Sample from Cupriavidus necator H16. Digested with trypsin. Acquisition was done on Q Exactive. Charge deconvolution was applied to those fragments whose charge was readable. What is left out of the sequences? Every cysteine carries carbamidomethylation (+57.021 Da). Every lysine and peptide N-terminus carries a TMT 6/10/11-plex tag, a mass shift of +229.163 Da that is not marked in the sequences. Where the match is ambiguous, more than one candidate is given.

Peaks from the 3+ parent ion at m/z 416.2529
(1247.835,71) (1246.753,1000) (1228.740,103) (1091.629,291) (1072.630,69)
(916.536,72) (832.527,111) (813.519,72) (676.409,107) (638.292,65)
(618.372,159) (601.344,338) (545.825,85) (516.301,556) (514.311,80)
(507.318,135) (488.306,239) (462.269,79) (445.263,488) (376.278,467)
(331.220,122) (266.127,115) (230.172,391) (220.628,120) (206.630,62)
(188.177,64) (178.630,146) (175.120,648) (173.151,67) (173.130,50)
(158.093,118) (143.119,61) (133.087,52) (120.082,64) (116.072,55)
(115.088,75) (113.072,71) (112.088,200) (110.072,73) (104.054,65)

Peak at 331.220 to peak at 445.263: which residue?
The spacing of 114.043 matches asparagine (N), whose residue mass is 114.043.

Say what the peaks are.
R-NH3 immonium (112.088), y1-NH3 (158.093), y1 (175.120), whole tag (230.172), b1 (331.220), b2 (445.263), a3 (488.306), y4-NH3 (514.311), b3 (516.301), y5-NH3 (601.344), y5 (618.372), b7 (916.536), b8 (1072.630), precursor (1246.753)

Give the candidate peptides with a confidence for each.
TNAISSLRR
Probability correct: 0.99

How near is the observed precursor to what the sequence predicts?
Calculated m/z 416.2525 implies an error of +1.0 ppm.

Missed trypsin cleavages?
Total missed: 1 (after R8).

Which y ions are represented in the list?
y1 and y5.

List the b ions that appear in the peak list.
b1, b2, b3, b7 and b8.